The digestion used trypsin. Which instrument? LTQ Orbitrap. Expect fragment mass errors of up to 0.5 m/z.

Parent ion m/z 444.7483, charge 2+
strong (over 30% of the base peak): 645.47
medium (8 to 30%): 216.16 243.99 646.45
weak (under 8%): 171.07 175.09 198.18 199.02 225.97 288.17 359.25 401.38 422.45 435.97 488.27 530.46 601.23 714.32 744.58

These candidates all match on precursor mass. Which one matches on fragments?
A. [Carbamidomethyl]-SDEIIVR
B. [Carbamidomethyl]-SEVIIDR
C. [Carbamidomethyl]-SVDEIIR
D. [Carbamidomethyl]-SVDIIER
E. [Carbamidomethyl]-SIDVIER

Answer: C
A count of matched b and y ions gives 3 for A, 3 for B, 11 for C, 7 for D and 3 for E.

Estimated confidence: 85%
Explained peaks: 175.09: y1, 216.16: a2, 243.99: b2, 288.17: y2, 359.25: b3, 401.38: y3, 435.97: precursor-18(2+), 488.27: b4, 530.46: y4, 601.23: b5, 645.47: y5, 646.45: y5 isotope